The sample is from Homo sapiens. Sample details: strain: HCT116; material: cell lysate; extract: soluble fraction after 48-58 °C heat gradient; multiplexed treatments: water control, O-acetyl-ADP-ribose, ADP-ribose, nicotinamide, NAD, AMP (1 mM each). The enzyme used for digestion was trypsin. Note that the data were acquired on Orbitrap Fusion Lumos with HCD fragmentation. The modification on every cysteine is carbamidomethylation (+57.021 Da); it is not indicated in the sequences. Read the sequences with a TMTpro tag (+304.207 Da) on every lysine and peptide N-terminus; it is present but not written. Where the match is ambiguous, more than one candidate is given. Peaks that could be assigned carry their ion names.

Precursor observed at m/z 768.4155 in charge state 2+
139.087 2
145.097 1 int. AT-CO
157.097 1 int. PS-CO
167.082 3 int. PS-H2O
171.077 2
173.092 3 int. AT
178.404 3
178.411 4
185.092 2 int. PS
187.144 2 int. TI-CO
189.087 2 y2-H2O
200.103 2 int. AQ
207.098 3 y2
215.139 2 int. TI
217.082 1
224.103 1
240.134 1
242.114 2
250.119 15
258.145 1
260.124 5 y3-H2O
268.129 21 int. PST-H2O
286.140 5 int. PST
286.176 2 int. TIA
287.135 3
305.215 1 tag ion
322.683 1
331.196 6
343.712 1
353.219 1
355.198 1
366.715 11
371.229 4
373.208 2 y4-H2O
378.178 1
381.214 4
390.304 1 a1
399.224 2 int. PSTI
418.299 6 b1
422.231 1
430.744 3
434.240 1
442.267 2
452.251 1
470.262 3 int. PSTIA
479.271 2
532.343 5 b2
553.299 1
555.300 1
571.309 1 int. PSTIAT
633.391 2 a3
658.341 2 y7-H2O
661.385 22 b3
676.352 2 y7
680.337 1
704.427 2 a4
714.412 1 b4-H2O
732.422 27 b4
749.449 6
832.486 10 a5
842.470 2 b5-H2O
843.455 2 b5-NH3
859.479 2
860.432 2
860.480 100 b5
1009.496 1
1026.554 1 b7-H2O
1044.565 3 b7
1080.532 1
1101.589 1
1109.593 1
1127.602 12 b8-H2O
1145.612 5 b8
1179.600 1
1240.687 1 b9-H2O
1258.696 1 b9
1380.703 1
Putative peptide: LNEAQPSTIATS, 99%
Modified residues: only the fixed ones
Chemical formula: C59[13C]7H111N15[15N]2O24
Error: +0.1 ppm
Intensity explained: 73%
Backbone bonds with an ion: 9 of 11
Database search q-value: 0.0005
Species: Homo sapiens